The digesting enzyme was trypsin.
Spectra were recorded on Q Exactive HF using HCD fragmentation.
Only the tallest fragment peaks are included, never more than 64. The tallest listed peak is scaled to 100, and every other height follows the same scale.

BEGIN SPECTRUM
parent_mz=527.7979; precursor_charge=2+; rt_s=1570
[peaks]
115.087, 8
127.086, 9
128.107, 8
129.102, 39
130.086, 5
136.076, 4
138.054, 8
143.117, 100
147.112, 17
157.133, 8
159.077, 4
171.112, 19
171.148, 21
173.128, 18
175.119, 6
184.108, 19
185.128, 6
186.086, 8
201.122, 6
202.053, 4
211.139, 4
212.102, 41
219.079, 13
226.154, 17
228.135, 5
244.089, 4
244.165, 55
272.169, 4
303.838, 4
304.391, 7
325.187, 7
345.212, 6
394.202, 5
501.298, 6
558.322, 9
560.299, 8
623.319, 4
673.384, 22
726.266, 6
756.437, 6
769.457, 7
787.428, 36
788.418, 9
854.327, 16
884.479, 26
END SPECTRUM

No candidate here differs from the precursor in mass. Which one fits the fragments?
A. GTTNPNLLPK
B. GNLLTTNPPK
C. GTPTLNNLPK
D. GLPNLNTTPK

Choice D, GLPNLNTTPK. The matched b and y ions number 3 for A, 2 for B, 3 for C and 8 for D.

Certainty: almost certain
Fragment assignments:
ion	m/z
y1-H2O	129.102
y1-NH3	130.086
a2	143.117
y1	147.112
b2	171.112
int. PN-CO	184.108
int. PN	212.102
y2-H2O	226.154
int. NL	228.135
y2	244.165
int. LPN	325.187
y3	345.212
y5	560.299
y6	673.384
y7	787.428
y8	884.479